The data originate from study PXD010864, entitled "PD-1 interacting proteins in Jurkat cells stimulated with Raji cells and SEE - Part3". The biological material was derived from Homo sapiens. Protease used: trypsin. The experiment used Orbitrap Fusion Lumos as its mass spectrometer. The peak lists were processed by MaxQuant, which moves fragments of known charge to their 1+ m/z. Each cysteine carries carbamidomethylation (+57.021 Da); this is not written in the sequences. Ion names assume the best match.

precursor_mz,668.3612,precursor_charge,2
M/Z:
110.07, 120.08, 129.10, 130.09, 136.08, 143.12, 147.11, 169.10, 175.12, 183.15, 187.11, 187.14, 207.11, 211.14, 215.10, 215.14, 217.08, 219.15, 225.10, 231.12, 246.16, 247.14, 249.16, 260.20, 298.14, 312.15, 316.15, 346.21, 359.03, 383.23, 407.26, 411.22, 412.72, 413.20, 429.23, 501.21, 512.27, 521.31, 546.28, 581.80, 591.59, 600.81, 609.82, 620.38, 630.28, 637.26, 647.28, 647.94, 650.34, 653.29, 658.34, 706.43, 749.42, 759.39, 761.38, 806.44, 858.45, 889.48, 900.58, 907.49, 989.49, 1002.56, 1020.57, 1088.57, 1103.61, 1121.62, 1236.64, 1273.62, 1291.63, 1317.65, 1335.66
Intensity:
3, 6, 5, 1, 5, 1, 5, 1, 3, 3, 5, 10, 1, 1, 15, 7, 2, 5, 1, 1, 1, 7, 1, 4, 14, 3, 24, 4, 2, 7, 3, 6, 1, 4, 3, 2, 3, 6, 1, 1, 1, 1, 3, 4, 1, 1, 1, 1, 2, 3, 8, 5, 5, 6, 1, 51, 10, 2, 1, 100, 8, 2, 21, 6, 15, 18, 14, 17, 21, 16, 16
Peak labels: 147.11 = y_1 +K | 260.20 = y_2 +L | 407.26 = y_3 +F | 521.31 = y_4 +N | 620.38 = y_5 +V | 749.42 = y_6 +E | 806.44 = y_7 +G | 907.49 = y_8 +T | 1020.57 = y_9 +L | 1121.62 = y_10 +T | 1236.64 = y_11 +D | 215.10 = b_2 +VD | 316.15 = b_3 +T | 429.23 = b_4 +L | 129.10 = y_1-18 | 130.09 = y_1-17 | 889.48 = y_8-18 | 1002.56 = y_9-18 | 1103.61 = y_10-18 | 609.82 = y_11-18^2 | 298.14 = b_3-18 | 411.22 = b_4-18 | 512.27 = b_5-18 | 187.11 = a_2 | 187.14 = int TL-28 | 215.14 = int TL | 217.08 = int DT | 120.08 = F immonium
Potential peptides:
- VDTLTGEVNFLK | 0.99
Molecular formula: C60H98N14O20 | Precursor mass error: -0.3 ppm | Intensity explained: 65% | Source protein: Keratin, type II cytoskeletal 1b (KRT77, Q7Z794) | Protein's organism: Homo sapiens | Residues whose order the peaks leave open: none